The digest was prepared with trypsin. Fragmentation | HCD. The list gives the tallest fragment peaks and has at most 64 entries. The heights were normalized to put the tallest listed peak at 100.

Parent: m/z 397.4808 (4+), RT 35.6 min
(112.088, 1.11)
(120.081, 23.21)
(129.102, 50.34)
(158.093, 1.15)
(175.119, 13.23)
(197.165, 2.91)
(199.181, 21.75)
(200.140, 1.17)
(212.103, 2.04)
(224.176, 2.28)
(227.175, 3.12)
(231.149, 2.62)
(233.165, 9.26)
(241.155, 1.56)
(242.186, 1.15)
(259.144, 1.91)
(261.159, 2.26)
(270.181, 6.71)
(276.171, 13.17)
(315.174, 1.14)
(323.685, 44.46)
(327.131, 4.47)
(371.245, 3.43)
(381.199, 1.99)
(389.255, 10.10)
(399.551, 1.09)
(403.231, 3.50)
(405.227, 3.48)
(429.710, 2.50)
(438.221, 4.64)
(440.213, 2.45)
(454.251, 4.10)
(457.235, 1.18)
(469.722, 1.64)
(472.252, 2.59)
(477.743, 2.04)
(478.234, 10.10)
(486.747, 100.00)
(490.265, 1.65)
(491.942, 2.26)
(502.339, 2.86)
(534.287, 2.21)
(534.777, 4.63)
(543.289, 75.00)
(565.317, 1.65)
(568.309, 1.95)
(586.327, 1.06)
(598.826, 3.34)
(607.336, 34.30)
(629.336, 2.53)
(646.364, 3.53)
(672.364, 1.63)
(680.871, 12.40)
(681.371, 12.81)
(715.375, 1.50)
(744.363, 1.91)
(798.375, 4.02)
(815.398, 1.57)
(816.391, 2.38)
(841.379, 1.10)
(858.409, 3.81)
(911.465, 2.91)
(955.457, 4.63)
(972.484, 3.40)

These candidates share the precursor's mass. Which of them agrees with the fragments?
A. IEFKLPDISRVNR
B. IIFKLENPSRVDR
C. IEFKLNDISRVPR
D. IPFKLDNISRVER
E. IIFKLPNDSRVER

(E)
The number of matched b and y ions is 2 for A, 11 for B, 3 for C, 5 for D and 16 for E.

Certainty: high, 99%
Annotated peaks: 175.119 -> y1; 403.231 -> y3; 646.364 -> y5; 323.685 -> y5(2+); 381.199 -> y6(2+); 438.221 -> y7(2+); 972.484 -> y8; 486.747 -> y8(2+); 543.289 -> y9(2+); 607.336 -> y10(2+); 405.227 -> y10(3+); 680.871 -> y11(2+); 454.251 -> y11(3+); 491.942 -> y12(3+); 227.175 -> b2; 502.339 -> b4; 158.093 -> y1-17; 629.336 -> y5-17; 315.174 -> y5-17(2+); 744.363 -> y6-17; 858.409 -> y7-17; 429.710 -> y7-17(2+); 955.457 -> y8-17; 477.743 -> y8-18(2+); 478.234 -> y8-17(2+); 534.287 -> y9-18(2+); 534.777 -> y9-17(2+); 598.826 -> y10-17(2+); 199.181 -> a2; 212.103 -> int PN; 233.165 -> int IF-28; 242.186 -> int KL; 261.159 -> int IF; 276.171 -> int FK; 327.131 -> int PND; 389.255 -> int IFK; 440.213 -> int LPND; 472.252 -> int SRVE; 112.088 -> imm. R-17; 120.081 -> imm. F; 681.371 -> y11(2+) isotope